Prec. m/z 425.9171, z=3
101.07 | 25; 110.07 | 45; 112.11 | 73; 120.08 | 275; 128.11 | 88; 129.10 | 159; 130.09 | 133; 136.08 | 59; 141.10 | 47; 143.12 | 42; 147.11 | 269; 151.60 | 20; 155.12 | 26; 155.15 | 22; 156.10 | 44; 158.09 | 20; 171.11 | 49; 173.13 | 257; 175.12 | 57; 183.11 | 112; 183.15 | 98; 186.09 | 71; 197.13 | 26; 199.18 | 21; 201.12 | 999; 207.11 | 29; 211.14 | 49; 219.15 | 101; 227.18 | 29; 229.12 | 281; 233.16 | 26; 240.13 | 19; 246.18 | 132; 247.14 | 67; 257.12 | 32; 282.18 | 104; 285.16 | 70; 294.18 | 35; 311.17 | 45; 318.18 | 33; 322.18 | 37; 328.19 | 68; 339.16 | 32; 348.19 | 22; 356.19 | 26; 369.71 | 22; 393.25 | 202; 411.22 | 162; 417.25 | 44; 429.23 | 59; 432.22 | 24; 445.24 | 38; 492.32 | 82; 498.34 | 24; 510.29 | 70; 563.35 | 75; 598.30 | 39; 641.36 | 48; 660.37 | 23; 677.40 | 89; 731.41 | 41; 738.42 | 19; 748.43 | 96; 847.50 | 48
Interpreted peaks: 147.11 y1 +K, 246.18 y2 +V, 393.25 y3 +F, 197.13 y3++, 492.32 y4 +V, 563.35 y5 +A, 282.18 y5++, 677.40 y6 +N, 748.43 y7 +A, 847.50 y8 +V, 229.12 b2 +DI, 328.19 b3 +V, 429.23 b4 +T, 129.10 y1-H2O, 130.09 y1-NH3, 660.37 y6-NH3, 731.41 y7-NH3, 411.22 b4-H2O, 510.29 b5-H2O, 201.12 a2, 143.12 internal VA-CO, 158.09 internal AN-CO, 171.11 internal VA, 186.09 internal AN, 219.15 internal VF-CO, 247.14 internal VF, 257.12 internal ANA, 285.16 internal VAN, 318.18 internal AVF, 356.19 internal VANA, 417.25 internal AVFV, 432.22 internal NAVF, 120.08 Imm-F
Plausible peptides:
* DIVTVANAVFVK, 99%
PTMs: none
Chemical formula: C59H98N14O17
Precursor error: +4.7 ppm
Source protein: Glia-derived nexin (SERPINE2, P07093)
Protein positions: 106-117
Measured neutral mass: 1274.729 Da
Order taken from the database: D1-I2

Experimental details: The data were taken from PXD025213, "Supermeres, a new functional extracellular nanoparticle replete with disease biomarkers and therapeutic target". organism=Homo sapiens. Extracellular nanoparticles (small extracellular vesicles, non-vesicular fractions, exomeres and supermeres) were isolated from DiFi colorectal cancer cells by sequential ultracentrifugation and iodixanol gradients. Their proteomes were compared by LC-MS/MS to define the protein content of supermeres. Peptides were generated by digestion with trypsin. Recorded with HCD fragmentation (instrument: Q Exactive Plus).